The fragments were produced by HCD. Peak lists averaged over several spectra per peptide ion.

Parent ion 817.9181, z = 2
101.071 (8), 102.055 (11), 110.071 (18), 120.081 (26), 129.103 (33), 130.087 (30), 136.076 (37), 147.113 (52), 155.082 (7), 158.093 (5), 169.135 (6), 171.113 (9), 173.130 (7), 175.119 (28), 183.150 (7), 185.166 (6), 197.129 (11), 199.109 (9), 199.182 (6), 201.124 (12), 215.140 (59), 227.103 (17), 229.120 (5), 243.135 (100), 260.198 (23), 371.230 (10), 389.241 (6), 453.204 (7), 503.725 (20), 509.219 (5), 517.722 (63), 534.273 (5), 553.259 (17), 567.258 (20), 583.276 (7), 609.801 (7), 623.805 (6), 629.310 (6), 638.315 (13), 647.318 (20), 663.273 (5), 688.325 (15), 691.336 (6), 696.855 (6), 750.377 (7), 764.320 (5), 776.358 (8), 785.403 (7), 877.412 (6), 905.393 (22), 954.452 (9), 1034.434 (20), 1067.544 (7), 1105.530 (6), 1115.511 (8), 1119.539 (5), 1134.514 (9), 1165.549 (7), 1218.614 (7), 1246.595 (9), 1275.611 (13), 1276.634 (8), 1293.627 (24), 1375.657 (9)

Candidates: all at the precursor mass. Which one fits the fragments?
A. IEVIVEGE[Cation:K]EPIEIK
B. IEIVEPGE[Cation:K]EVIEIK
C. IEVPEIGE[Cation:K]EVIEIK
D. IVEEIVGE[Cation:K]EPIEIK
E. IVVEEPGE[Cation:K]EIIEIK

C
The counts of b and y ions that match are 9 for A, 10 for B, 14 for C, 7 for D and 5 for E.

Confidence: confident
Fragment ions: {"y1 +K": 147.113, "y2 +I": 260.198, "y3 +E": 389.241, "y8": 954.452, "y9 +I": 1067.544, "y9++": 534.273, "y11 +PE": 1293.627, "y11++": 647.318, "y12++ +V": 696.855, "b2 +IE": 243.135, "b8": 905.393, "b9 +E": 1034.434, "b11 +VI": 1246.595, "b12 +E": 1375.657, "y1-H2O": 129.103, "y1-NH3": 130.087, "y3-H2O": 371.230, "y11-H2O": 1275.611, "y11-NH3": 1276.634, "y11-H2O++": 638.315, "b10-H2O": 1115.511, "a2": 215.140, "a8": 877.412, "a11": 1218.614, "internal VP-CO": 169.135, "internal IG": 171.113, "internal VP": 197.129, "internal PE-CO": 199.109, "internal EV-CO": 201.124, "internal PE": 227.103, "internal EV": 229.120, "imm. E": 102.055}